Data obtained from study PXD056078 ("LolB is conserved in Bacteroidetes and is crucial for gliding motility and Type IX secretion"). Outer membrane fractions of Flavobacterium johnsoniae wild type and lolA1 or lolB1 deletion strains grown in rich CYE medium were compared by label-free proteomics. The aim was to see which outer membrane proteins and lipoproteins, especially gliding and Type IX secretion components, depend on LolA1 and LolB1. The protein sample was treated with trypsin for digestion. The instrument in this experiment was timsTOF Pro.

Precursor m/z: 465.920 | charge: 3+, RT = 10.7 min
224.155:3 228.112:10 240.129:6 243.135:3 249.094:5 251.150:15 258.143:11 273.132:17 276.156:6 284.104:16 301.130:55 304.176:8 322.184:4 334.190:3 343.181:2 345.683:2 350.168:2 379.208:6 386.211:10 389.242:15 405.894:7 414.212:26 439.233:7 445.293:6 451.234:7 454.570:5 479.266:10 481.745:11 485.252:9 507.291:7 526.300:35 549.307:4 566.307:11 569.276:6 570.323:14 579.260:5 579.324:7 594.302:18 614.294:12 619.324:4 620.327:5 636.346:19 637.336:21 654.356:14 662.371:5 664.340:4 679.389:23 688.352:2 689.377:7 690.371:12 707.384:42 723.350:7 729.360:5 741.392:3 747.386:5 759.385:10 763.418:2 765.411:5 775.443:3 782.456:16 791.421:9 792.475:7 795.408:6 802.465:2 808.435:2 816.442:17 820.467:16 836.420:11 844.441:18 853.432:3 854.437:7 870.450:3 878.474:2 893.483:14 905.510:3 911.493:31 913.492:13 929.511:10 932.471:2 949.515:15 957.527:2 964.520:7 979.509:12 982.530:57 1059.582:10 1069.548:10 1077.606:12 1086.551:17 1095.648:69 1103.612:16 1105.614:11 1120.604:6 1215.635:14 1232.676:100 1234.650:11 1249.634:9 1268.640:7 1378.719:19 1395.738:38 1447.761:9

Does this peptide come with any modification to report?
Modifications to report: none.

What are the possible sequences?
YHLAEKQHIEK - very high, 99%

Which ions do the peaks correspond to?
- 243.135: internal IE
- 251.150: internal HL
- 258.143: y2-H2O
- 273.132: a2
- 276.156: y2
- 301.130: b2
- 379.208: internal QHI
- 389.242: y3
- 414.212: b3
- 451.234: internal HLAE
- 485.252: b4
- 526.300: y4
- 614.294: b5
- 636.346: y5-H2O
- 637.336: y5-NH3
- 654.356: y5
- 782.456: y6
- 853.432: b7-NH3
- 870.450: b7
- 893.483: y7-H2O
- 911.493: y7
- 964.520: y8-H2O
- 982.530: y8
- 1077.606: y9-H2O
- 1120.604: b9
- 1215.635: y10-NH3
- 1232.676: y10
- 1249.634: b10
- 1395.738: p